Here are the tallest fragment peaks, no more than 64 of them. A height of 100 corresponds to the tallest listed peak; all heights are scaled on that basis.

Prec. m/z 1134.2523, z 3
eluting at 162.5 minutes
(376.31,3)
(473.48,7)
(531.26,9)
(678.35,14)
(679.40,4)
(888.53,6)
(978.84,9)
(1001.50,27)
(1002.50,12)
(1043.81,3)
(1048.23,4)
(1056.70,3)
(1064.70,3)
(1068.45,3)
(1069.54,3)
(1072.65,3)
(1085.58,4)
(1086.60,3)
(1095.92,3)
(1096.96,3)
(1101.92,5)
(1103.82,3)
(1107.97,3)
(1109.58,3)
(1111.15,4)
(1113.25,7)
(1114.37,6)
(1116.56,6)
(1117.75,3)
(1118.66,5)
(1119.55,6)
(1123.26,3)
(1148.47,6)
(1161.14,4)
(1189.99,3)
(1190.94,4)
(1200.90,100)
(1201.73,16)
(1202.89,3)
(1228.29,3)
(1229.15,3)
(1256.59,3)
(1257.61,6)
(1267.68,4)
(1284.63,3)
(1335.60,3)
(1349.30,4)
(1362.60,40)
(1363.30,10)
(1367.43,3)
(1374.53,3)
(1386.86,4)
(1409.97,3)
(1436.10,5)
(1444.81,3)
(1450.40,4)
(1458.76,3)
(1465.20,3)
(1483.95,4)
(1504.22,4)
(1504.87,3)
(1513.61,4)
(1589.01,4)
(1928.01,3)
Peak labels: 376.31 (y1 +K[+229.1629]); 473.48 (y2 +P); 1085.58 (y7); 1444.81 (y10 +PYV); 1589.01 (y12 +SG); 978.84 (y16²⁺); 1200.90 (y20²⁺); 1362.60 (y23²⁺ +PLI); 1436.10 (y24²⁺ +F); 531.26 (b4); 678.35 (b5 +F); 888.53 (b7 +PL); 1001.50 (b8 +I); 1148.47 (b9 +F); 679.40 (b5+i); 1002.50 (b8+i); 1086.60 (y7+i)
Putative peptide: [+42.0106]-MDELFPLIFPAEPAQASGPYVEIIEQPK[+229.1629] (very likely)
Mods: acetylation on the N-terminus and a TMT 6/10/11-plex tag on K28
Chemical formula: C156[13C]4H243N32[15N]O46S
Monoisotopic mass: 3399.7515 Da
Intensity explained: 57%
Backbone bonds with an ion: 11 of 27
Protein's organism: Homo sapiens
Observed mass: 3399.735 Da

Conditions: Origin (species): Homo sapiens. Enzyme: trypsin. Tandem mass spectra were obtained on Orbitrap Fusion Lumos by means of CID fragmentation. Fragments were measured at unit resolution, so match them within 0.5 m/z.